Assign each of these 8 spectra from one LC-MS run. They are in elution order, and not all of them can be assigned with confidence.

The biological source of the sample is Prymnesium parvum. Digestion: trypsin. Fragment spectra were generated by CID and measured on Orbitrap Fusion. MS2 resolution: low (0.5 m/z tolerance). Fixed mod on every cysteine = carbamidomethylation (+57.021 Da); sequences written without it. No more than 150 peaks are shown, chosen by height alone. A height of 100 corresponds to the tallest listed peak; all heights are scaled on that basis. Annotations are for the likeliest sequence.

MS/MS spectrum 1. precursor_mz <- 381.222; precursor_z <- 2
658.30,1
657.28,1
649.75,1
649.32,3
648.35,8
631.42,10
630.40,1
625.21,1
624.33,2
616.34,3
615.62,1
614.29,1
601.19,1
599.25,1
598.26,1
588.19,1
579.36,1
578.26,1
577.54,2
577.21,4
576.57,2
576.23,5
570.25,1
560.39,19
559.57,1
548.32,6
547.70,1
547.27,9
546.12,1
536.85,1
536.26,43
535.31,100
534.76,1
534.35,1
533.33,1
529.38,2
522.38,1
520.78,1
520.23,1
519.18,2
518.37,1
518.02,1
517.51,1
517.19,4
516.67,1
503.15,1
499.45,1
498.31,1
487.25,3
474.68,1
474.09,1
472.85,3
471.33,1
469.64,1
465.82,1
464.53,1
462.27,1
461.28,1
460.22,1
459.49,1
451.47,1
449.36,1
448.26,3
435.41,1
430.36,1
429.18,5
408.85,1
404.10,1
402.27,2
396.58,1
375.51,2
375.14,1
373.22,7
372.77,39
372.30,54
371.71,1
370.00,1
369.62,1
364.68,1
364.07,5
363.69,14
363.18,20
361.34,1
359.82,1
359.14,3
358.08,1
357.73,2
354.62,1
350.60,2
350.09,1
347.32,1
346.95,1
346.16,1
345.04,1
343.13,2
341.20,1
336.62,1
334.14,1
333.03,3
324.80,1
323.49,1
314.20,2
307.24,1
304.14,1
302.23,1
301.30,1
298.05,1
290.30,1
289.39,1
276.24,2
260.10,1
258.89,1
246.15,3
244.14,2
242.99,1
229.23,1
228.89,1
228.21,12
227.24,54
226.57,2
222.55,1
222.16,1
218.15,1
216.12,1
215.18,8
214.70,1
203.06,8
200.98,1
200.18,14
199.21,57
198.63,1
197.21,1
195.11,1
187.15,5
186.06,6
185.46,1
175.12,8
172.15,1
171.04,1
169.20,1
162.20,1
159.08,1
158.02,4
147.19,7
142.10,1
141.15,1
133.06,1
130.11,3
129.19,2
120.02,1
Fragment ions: 130.11 -> y1-NH3, 147.19 -> y1, 199.21 -> a2, 227.24 -> b2, 314.20 -> b3, 372.30 -> parent-H2O^2+, 448.26 -> y4, 449.36 -> y4 iso1, 535.31 -> y5, 536.26 -> y5 iso1, 631.42 -> y6-NH3, 648.35 -> y6, 649.32 -> y6 iso1
Best hit: LLSTAEK
P(correct): 85%
Matched intensity: 51%

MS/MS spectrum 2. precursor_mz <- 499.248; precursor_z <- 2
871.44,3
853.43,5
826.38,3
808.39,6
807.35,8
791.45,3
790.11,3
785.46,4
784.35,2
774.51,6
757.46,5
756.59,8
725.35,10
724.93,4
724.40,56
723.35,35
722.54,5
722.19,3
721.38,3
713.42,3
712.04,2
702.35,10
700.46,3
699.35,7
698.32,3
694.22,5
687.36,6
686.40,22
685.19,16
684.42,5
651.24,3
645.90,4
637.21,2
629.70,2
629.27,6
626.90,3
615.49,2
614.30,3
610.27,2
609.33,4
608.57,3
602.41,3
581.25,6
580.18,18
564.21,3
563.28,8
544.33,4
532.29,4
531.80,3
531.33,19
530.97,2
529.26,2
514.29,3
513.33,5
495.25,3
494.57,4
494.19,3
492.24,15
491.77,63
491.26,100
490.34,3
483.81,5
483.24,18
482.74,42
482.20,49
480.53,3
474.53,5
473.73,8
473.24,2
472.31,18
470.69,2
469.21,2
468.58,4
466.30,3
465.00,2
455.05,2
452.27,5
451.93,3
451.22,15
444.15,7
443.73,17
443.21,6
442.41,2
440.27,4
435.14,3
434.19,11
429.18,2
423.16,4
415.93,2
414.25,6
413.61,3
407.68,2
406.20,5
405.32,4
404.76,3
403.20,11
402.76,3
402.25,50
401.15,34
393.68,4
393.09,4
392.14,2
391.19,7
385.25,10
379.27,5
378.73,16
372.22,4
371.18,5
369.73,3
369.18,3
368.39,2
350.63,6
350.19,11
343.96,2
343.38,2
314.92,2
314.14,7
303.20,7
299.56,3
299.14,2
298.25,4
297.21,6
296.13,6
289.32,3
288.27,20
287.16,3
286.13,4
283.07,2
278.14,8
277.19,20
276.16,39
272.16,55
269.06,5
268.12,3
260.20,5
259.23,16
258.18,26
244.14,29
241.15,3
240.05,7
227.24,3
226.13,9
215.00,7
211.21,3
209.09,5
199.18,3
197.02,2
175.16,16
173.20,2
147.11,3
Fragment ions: no assignments
Best hit: no peptide assigned

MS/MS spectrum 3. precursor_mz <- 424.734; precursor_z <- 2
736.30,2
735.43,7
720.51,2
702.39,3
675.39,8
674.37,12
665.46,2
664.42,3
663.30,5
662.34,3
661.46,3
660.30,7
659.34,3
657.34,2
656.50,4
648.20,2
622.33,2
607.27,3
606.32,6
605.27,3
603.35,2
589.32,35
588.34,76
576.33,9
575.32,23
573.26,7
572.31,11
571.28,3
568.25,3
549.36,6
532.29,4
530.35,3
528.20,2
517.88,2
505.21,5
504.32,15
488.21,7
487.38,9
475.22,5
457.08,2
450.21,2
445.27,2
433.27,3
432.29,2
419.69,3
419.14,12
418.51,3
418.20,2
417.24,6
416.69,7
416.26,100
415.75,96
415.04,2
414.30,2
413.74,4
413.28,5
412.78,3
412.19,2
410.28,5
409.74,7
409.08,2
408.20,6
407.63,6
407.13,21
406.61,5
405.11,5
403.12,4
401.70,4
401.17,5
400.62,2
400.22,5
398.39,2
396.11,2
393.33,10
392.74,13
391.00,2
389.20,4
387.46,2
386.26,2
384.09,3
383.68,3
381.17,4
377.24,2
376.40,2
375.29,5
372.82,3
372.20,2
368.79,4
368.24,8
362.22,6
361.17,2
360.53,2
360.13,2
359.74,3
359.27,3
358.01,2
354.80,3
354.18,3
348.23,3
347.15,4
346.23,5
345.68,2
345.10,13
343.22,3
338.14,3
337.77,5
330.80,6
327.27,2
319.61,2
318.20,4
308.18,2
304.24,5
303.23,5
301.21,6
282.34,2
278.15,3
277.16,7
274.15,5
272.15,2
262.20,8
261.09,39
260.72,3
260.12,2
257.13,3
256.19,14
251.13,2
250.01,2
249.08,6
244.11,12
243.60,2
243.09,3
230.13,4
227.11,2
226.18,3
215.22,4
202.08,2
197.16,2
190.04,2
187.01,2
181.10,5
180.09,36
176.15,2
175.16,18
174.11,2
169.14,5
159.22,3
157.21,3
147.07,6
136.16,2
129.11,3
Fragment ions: 175.16 -> y1, 243.09 -> b2-H2O, 244.11 -> y4^2+ or b2-NH3, 261.09 -> b2, 303.23 -> y2, 362.22 -> b3, 415.75 -> parent-H2O^2+, 433.27 -> b4, 487.38 -> y4, 588.34 -> y5, 589.32 -> y5 iso1, 674.37 -> b6, 735.43 -> y6, 736.30 -> y6 iso1
Best hit: LM(+15.99)TALQR
P(correct): 85%
Matched intensity: 31%

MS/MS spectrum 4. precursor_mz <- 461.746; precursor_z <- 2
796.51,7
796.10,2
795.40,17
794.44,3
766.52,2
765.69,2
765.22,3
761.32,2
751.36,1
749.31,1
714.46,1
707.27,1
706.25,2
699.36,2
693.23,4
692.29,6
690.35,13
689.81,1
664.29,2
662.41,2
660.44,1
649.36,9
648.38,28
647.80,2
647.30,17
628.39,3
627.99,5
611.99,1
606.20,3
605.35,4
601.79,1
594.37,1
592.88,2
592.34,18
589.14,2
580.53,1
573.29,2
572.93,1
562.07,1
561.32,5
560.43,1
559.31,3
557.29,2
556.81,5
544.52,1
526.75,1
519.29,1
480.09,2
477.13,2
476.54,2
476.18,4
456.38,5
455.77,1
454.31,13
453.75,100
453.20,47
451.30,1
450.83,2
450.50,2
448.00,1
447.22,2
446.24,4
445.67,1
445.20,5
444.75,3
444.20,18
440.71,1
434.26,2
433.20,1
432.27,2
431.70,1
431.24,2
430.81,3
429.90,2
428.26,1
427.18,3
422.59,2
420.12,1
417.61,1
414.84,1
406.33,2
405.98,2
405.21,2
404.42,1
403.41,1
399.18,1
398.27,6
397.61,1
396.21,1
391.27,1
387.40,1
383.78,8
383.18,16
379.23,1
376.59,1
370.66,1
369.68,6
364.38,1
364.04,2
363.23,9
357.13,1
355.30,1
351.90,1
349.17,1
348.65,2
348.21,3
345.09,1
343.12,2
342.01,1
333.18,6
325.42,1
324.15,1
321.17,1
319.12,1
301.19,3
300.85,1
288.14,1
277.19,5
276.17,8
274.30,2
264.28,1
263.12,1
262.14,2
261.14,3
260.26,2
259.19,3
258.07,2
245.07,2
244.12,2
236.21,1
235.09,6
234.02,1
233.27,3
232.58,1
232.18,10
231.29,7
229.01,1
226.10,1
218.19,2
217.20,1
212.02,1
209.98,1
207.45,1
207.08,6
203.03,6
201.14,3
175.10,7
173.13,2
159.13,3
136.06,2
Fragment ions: 159.13 -> immonium W, 175.10 -> y1, 276.17 -> y2 or b2, 333.18 -> b3, 444.20 -> b4-NH3 or y3-H2O, 453.20 -> parent-H2O^2+, 647.30 -> b5 or y5, 794.44 -> y6
Best hit: QFGKWTR
P(correct): 65%

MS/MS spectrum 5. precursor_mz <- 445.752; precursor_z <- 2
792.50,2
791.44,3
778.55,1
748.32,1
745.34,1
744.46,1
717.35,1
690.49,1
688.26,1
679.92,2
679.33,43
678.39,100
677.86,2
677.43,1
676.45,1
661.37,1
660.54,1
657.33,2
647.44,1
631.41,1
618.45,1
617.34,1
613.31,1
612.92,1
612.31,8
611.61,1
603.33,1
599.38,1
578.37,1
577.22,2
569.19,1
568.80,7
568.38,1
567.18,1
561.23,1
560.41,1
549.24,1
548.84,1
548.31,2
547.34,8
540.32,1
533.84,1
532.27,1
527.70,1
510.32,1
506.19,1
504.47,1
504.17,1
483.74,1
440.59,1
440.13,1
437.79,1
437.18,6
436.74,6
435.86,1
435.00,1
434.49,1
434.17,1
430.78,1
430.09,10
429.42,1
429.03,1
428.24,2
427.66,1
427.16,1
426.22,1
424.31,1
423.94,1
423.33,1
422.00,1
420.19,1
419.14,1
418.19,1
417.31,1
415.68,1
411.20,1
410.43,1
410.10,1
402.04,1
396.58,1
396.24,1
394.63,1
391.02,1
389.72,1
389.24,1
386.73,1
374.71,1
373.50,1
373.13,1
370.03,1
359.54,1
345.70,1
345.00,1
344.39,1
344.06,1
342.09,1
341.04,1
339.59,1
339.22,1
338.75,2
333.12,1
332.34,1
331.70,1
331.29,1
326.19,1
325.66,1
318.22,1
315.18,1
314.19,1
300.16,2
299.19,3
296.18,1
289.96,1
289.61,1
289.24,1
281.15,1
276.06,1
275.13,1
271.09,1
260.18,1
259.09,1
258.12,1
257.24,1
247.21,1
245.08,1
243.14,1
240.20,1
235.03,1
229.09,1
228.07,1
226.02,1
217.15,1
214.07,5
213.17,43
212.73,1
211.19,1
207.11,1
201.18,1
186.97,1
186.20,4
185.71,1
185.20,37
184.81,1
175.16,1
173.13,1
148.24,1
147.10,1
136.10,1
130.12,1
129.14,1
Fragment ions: 185.20 -> a2, 213.17 -> b2, 436.74 -> parent-H2O^2+, 547.34 -> y5, 548.31 -> y5 iso1, 678.39 -> y6, 679.33 -> y6 iso1, 791.44 -> y7, 792.50 -> y7 iso1
Best hit: VIMTDALK
P(correct): 35%

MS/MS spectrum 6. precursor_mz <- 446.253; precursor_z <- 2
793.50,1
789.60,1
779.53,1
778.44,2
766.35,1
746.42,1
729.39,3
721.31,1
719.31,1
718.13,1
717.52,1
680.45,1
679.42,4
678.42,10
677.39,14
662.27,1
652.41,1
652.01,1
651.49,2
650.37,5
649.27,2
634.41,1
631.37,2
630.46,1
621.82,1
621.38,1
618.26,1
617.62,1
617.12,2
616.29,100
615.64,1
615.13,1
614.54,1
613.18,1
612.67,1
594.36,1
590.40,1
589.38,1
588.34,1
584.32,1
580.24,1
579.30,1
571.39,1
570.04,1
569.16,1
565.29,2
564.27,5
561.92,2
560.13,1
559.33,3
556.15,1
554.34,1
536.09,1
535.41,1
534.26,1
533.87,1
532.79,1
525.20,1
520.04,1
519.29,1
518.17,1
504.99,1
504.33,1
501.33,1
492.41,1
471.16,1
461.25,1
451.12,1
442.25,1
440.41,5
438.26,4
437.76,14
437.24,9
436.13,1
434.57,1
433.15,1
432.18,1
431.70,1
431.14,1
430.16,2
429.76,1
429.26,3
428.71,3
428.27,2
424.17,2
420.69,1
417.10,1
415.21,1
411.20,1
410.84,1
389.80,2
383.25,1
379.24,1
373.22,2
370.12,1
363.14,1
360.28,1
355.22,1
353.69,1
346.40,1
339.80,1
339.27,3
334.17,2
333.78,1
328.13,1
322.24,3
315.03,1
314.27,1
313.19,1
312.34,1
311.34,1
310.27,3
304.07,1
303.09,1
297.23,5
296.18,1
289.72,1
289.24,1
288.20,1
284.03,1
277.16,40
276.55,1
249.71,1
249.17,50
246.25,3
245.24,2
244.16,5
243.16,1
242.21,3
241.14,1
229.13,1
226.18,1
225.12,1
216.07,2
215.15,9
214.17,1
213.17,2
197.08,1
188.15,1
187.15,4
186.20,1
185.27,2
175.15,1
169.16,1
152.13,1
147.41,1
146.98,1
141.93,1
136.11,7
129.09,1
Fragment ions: no assignments
Best hit: no peptide assigned

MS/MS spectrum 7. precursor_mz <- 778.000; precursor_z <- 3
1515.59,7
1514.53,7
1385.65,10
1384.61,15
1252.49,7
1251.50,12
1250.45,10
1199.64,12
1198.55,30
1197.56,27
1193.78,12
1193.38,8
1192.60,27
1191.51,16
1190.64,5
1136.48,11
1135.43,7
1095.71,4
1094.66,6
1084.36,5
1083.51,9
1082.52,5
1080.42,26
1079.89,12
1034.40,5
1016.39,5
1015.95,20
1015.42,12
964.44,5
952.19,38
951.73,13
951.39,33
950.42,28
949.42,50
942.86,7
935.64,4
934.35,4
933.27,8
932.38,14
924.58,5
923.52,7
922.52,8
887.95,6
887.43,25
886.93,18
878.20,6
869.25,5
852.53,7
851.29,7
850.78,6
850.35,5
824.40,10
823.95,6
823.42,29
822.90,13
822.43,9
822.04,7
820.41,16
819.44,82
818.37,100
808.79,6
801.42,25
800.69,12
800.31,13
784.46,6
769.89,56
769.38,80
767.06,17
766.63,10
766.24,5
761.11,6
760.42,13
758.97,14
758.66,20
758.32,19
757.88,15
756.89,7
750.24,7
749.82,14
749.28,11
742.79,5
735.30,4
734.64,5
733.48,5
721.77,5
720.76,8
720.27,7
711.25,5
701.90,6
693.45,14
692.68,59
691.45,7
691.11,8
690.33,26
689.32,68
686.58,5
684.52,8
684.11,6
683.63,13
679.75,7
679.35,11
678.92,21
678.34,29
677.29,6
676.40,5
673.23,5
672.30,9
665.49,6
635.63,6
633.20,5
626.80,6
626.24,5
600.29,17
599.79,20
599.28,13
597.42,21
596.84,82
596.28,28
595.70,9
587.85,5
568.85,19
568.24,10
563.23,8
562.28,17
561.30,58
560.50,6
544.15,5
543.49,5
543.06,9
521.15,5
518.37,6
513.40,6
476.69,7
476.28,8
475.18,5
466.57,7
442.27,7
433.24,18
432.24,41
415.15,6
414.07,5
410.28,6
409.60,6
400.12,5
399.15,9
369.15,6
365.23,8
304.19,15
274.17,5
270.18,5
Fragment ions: 304.19 -> y2, 399.15 -> b4, 432.24 -> y3, 476.28 -> b10^2+, 561.30 -> y4, 562.28 -> y4 iso1, 568.24 -> y8^2+, 599.28 -> b12^2+, 665.49 -> b6, 672.30 -> y5-NH3, 689.32 -> y5, 690.33 -> y5 iso1, 692.68 -> b13^2+, 758.32 -> b14^2+, 818.37 -> y6, 822.43 -> b15^2+ or a9, 850.35 -> b9, 932.38 -> y7-NH3, 933.27 -> y7-NH3 iso1, 949.42 -> y7, 950.42 -> y7 iso1, 951.39 -> b10 or b17^2+, 1015.42 -> b18^2+, 1082.52 -> b11, 1135.43 -> y8, 1197.56 -> b12, 1250.45 -> y9
Best hit: IGEVHEGGATMDWMEQEQER
P(correct): 99%
Matched intensity: 31%

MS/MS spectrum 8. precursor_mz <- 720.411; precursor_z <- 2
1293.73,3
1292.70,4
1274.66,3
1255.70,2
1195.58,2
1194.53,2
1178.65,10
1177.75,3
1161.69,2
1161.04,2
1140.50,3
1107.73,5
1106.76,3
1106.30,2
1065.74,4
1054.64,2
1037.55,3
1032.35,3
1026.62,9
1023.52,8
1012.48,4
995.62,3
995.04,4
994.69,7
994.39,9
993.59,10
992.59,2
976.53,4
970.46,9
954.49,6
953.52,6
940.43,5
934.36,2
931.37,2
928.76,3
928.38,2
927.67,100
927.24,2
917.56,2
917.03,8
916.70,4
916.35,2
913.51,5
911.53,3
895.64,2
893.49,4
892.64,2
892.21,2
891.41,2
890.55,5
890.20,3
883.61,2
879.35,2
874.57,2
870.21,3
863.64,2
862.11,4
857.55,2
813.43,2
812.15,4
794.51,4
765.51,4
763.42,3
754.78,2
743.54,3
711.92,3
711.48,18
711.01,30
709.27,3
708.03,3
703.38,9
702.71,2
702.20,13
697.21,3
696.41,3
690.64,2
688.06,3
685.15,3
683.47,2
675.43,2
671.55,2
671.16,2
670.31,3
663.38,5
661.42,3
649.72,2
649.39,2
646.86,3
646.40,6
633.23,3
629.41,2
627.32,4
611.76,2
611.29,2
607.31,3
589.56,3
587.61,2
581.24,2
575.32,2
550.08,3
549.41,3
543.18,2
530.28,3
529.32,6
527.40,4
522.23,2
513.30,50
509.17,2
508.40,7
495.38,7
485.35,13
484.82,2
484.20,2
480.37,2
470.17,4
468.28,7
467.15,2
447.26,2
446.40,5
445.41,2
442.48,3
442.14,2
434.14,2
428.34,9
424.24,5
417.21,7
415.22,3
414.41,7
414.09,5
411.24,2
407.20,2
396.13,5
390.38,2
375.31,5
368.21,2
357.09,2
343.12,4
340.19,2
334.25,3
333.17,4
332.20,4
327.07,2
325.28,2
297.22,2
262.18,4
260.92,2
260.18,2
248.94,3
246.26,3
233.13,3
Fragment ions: 343.12 -> b4, 375.31 -> y3, 428.34 -> y4-H2O, 446.40 -> y4, 485.35 -> a6, 495.38 -> b6-H2O, 513.30 -> b6, 646.40 -> y6, 711.01 -> parent-H2O^2+, 794.51 -> b9, 927.67 -> y9, 976.53 -> b11-H2O, 1026.62 -> y10, 1065.74 -> b12
Best hit: AGVDAVPLASLASLR
P(correct): 90%
Matched intensity: 34%